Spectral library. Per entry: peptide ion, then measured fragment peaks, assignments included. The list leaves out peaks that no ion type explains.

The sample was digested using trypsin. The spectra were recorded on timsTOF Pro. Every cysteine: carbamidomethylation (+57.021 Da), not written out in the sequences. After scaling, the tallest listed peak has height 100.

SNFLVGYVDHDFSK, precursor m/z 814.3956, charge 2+
1279.638: 28% y(11)+
1166.546: 76% y(10)+
1132.532: 9% b(10)+
1067.475: 100% y(9)+
847.397: 49% y(7)+
781.389: 14% b(7)+
748.329: 55% y(6)+
732.327: 10% b(13)-H2O++
633.307: 28% y(5)+
618.328: 12% b(6)+
583.780: 19% y(10)++
561.303: 10% b(5)+
462.232: 50% b(4)+
434.238: 12% a(4)+
349.151: 88% b(3)+
Estimated confidence: 0.99